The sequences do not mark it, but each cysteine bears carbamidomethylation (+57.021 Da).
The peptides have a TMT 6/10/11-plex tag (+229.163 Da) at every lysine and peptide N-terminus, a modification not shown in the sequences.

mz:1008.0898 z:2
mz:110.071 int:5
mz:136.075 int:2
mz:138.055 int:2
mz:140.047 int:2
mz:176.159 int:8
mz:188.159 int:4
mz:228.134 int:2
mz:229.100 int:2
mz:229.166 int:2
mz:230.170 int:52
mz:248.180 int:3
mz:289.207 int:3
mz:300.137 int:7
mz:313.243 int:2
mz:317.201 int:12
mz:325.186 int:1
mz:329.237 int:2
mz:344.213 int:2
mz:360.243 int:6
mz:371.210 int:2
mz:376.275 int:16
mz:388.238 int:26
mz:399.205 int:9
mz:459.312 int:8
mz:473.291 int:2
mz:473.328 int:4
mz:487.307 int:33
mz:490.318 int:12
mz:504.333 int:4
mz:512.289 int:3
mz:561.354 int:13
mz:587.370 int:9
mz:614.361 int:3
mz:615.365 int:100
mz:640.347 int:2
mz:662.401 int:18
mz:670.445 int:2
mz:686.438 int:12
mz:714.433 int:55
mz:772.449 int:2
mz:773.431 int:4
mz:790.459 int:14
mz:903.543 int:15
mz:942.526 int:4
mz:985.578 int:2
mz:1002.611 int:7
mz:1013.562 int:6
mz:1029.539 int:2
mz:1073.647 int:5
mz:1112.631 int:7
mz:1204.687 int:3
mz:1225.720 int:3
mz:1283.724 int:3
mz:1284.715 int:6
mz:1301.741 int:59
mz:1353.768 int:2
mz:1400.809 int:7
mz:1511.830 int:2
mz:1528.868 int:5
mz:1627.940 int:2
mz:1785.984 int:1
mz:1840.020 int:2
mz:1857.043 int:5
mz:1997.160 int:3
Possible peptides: {"SAVQVPMAVIQTANK": "99%"}
Modifications: only the fixed ones
Monoisotopic mass: 2014.1651 Da
Matched intensity: 90%
Residues whose order the peaks leave open: none
Annotated peaks:
| m/z | ion |
|---|---|
| 615.365 | b4 |
| 1301.741 | y10 |
| 714.433 | b5 |
| 230.170 | tag ion |
| 487.307 | b3 |
| 388.238 | b2 |
| 662.401 | y4 |
| 376.275 | y1 |
| 903.543 | y6 |
| 790.459 | y5 |
| 561.354 | y3 |
| 490.318 | y2 |
| 686.438 | a5 |
| 317.201 | b1 |
| 587.370 | a4 |
| 399.205 | internal VPMA |
| 459.312 | a3 |
| 1400.809 | y11 |
| 300.137 | internal PMA |
| 1002.611 | y7 |
| 1112.631 | b9 |
| 360.243 | a2 |
| 1284.715 | y10-NH3 |
| 1013.562 | b8 |
| 1073.647 | y8 |
| 1528.868 | y12 |
| 942.526 | b7 |
| 773.431 | y5-NH3 |
| 512.289 | internal PMAVI |
| 289.207 | a1 |
| 1225.720 | b10 |
| 1204.687 | y9 |
| 1283.724 | y10-H2O |
| 985.578 | y7-NH3 |
| 772.449 | y5-H2O |
| 229.100 | internal PM |
| 640.347 | internal PMAVIQ |
| 1627.940 | y13 |
| 1511.830 | y12-NH3 |
| 228.134 | internal VQ |
| 1353.768 | b11 |
| 473.291 | y2-NH3 |
| 325.186 | internal QVP |

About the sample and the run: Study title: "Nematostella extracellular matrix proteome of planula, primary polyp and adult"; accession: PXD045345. Origin (species): Nematostella vectensis. Recorded for this sample: material: decellularized mesoglea (extracellular matrix). Protease used: trypsin. Spectra were acquired on Q Exactive.